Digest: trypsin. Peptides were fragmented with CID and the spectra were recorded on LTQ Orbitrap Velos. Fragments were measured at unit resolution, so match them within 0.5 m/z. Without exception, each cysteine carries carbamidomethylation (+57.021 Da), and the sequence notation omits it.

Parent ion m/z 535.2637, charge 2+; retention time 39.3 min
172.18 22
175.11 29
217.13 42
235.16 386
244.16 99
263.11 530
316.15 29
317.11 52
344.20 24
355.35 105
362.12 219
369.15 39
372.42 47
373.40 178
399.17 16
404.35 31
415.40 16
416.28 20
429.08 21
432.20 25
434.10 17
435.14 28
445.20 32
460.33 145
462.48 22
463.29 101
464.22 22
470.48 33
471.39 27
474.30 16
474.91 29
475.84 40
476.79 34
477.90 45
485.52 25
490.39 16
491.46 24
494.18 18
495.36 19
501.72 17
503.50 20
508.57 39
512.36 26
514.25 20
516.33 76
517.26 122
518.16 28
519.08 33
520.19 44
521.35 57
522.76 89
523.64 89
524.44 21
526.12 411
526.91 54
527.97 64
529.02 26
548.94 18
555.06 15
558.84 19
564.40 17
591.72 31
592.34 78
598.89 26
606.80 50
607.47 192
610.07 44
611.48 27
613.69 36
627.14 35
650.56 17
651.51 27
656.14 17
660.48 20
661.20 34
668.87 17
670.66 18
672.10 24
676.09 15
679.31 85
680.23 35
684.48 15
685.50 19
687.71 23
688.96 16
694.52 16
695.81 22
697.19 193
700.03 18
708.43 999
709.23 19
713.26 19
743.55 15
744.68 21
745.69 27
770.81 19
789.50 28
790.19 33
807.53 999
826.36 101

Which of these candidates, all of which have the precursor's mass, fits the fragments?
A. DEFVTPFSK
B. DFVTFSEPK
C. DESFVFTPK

B

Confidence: 99%
What each peak is:
y2: 244.16
y3: 373.40
y4: 460.33
y5: 607.47
y6: 708.43
y7: 807.53
b2: 263.11
b3: 362.12
b4: 463.29
b6: 697.19
b7: 826.36
y7-18: 789.50
b3-18: 344.20
b4-18: 445.20
b5-18: 592.34
b6-18: 679.31
a2: 235.16
prec-18(2+): 526.12
b4 13C: 464.22
b6-18 13C: 680.23
y6 13C: 709.23